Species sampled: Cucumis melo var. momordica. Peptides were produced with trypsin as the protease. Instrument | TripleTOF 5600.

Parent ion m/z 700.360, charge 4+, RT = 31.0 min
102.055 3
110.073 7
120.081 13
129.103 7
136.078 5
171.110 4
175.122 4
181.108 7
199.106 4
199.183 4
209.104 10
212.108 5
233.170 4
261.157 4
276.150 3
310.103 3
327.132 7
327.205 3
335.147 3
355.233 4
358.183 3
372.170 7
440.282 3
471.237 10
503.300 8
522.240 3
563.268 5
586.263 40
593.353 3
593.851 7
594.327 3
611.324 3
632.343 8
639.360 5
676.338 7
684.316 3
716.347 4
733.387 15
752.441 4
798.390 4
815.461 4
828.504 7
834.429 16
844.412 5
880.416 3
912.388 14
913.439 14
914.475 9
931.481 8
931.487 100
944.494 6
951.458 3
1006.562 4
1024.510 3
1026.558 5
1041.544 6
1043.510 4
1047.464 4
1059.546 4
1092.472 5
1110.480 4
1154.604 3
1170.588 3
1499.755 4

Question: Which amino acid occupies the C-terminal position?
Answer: The residue is arginine (R).

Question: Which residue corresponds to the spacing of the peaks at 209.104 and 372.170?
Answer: The step is 163.066; tyrosine (Y) has residue mass 163.063 and matches it.

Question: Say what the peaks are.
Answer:
  102.055 Imm-E
  110.073 Imm-H
  120.081 Imm-F
  136.078 Imm-Y
  175.122 y1
  181.108 a2
  209.104 b2
  327.132 internal-DPN
  327.205 internal-PTK
  372.170 b3
  471.237 b4
  503.300 y4
  586.263 b5
  632.343 y5
  676.338 b12 2+
  733.387 y6
  834.429 y7
  912.388 b8
  931.487 y8
  1024.510 b18-H2O 2+
  1041.544 y9-H2O
  1059.546 y9
  1092.472 b10-H2O
  1110.480 b10
  1170.588 y10-NH3

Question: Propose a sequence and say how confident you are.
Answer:
1) HAYVDPNDPTKIFLQQPTTESQLR (confidence 0.99)

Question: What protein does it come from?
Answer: UPF0664 stress-induced protein C29B12.11c (E6C27_scaffold1593G00010, A0A5A7T2S6), residues 166 to 189.

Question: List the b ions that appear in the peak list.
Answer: b2, b3, b4, b5, b8, b10 and b12.